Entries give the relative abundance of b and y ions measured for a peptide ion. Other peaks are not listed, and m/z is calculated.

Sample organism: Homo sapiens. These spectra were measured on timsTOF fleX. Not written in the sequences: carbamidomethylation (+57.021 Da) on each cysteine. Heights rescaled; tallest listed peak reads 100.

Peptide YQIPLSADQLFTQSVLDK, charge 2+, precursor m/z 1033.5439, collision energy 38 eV
<1661.875, 80> y15
<1564.822, 25> y14
<1293.668, 12> y11
<1276.657, 40> b11
<790.430, 100> y7
<773.419, 79> b7
<702.382, 12> b6
<292.129, 83> b2

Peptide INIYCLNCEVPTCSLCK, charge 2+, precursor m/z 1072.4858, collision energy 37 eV
<1279.581, 48> b10
<1253.532, 79> y10
<964.459, 59> y8
<865.391, 100> y7
<664.312, 35> b5
<507.260, 94> y4
<420.228, 83> y3

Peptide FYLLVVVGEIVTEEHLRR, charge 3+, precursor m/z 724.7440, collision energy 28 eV
<931.547, 37> y16²⁺
<875.005, 53> y15²⁺
<818.462, 43> y14²⁺
<768.928, 100> y13²⁺
<735.444, 14> b6
<719.394, 24> y12²⁺
<669.860, 36> y11²⁺
<636.376, 6> b5
<581.363, 28> y4
<424.223, 49> b3
<311.139, 79> b2

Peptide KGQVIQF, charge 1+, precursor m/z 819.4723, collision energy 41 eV
<691.377, 39> y6
<654.393, 50> b6
<634.356, 9> y5
<526.335, 55> b5
<413.251, 100> b4
<314.182, 43> b3
<294.145, 42> y2

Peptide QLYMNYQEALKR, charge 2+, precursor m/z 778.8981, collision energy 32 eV
<1152.583, 15> y9
<1141.498, 29> b9
<1021.543, 51> y8
<907.500, 58> y7
<744.436, 12> y6
<536.254, 94> b4
<303.214, 100> y2

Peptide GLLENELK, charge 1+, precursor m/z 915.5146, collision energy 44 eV
<769.409, 46> b7
<745.409, 55> y6
<656.325, 54> b6
<632.325, 100> y5
<527.282, 87> b5
<503.282, 70> y4
<413.239, 65> b4
<389.239, 95> y3

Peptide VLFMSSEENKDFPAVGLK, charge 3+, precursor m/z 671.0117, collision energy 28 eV
<1088.610, 8> y10
<956.480, 46> y17²⁺
<899.938, 66> y16²⁺
<846.472, 25> y8
<826.403, 100> y15²⁺
<760.883, 31> y14²⁺
<731.445, 16> y7
<717.367, 29> y13²⁺
<673.851, 4> y12²⁺
<609.330, 33> y11²⁺
<584.377, 26> y6
<487.324, 21> y5
<360.228, 25> b3
<317.218, 23> y3

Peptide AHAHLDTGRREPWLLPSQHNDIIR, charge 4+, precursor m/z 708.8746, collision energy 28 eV
<1305.727, 66> y11
<1244.624, 15> b11
<895.474, 59> y7
<645.310, 65> b6
<630.357, 59> y5
<540.283, 100> y9²⁺
<516.314, 70> y4
<401.287, 76> y3

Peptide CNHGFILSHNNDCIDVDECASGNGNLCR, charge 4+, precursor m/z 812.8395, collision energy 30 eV
<1352.532, 50> y12
<1260.518, 34> y22²⁺
<1258.505, 10> b22²⁺
<1237.505, 23> y11
<1186.478, 8> b20²⁺
<1150.959, 81> b19²⁺
<1108.462, 45> y10
<1070.944, 19> b18²⁺
<1006.423, 83> b17²⁺
<948.909, 24> b16²⁺
<948.432, 29> y9
<899.375, 12> b15²⁺
<877.394, 100> y8
<841.862, 49> b14²⁺
<790.362, 50> y7
<785.320, 8> b13²⁺
<733.341, 46> y6
<676.770, 67> y12²⁺
<619.298, 58> y5
<554.735, 83> y10²⁺
<412.140, 41> b3

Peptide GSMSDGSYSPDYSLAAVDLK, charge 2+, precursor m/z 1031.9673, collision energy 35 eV
<1585.774, 9> y15
<1191.626, 46> y11
<872.309, 62> b9
<616.366, 24> y6
<535.182, 100> b6

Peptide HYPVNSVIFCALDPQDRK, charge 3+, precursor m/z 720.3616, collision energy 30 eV
<1362.683, 36> y11
<1288.614, 16> b11
<1249.599, 31> y10
<1102.531, 12> y9
<1057.547, 10> b9
<1011.509, 43> y17²⁺
<942.500, 36> y8
<929.978, 100> y16²⁺
<910.478, 53> b8
<871.463, 5> y7
<797.394, 31> b7
<758.379, 34> y6
<698.326, 26> b6
<643.352, 50> y5
<625.303, 14> y10²⁺
<551.769, 47> y9²⁺
<546.299, 49> y4
<497.251, 29> b4
<455.743, 33> b8²⁺
<436.235, 55> y7²⁺
<322.180, 65> y5²⁺
<301.130, 66> b2

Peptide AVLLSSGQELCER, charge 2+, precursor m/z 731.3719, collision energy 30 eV
<1291.631, 62> y11
<1178.547, 62> y10
<1158.582, 22> b11
<1065.463, 81> y9
<998.552, 46> b10
<978.431, 94> y8
<891.399, 37> y7
<885.468, 19> b9
<834.377, 48> y6
<756.425, 52> b8
<706.319, 70> y5
<628.366, 70> b7
<577.276, 81> y4
<484.313, 87> b5
<464.192, 82> y3
<397.281, 77> b4
<284.197, 100> b3